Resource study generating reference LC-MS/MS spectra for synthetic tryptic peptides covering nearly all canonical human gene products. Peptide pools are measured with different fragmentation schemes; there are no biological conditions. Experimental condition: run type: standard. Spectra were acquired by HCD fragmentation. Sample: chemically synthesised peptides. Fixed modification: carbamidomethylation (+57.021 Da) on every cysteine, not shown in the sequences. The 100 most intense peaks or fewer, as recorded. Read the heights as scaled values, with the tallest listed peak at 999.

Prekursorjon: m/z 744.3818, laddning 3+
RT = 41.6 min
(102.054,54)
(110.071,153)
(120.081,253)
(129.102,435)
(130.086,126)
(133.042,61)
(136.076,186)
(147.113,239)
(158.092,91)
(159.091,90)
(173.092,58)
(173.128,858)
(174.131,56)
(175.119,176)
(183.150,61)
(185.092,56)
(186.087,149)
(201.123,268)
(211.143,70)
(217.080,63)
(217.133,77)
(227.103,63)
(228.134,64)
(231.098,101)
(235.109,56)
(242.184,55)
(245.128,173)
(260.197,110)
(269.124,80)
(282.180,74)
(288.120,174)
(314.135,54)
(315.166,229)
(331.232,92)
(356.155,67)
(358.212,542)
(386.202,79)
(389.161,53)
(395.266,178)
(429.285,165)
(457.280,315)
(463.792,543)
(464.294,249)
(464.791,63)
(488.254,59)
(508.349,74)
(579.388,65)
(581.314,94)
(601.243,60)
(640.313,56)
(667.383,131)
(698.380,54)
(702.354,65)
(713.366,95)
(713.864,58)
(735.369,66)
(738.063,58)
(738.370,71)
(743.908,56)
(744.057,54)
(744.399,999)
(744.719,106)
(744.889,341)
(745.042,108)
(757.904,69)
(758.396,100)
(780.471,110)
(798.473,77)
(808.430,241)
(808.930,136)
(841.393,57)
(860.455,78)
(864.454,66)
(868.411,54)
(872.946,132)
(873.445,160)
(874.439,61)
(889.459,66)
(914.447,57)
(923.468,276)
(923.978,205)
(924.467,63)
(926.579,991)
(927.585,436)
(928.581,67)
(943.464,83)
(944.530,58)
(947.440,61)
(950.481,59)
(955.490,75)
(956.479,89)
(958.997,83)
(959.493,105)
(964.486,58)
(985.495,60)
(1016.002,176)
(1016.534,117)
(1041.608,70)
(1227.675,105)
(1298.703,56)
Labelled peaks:
147.11 y1+ +K
260.20 y2+ +L
331.23 y3+ +A
926.58 y8+
463.79 y8++
1041.61 y9+ +D
1227.68 y10+ +W
1298.70 y11+ +A
757.90 y13++ +SE
808.43 y14++ +T
872.95 y15++ +E
923.47 y16++ +T
959.00 y17++ +A
1016.00 y18++ +N
201.12 b2+ +SL
315.17 b3+ +N
386.20 b4+ +A
129.10 y1-H2O+
130.09 y1-NH3+
242.18 y2-H2O+
914.45 y16-H2O++
950.48 y17-NH3++
173.13 a2+
738.37 prec-H2O+++
158.09 int(NA-CO)
173.09 int(AT)
186.09 int(NA)
217.08 int(SE)
228.13 int(LN)
231.10 int(TE)
288.12 int(SEA)
667.38 int(PRTLQA)
102.05 immonium E
159.09 immonium W
174.13 a2+ 13C
464.29 y8++ 13C
464.79 y8++ 13C2
808.93 y14++ 13C
873.45 y15++ 13C
927.59 y8+ 13C
928.58 y8+ 13C2
959.49 y17++ 13C
First choice: SLNATETSEAWDPRTLQALK (99%)
Intensity explained: 53% | Cleavages seen: 13 of 19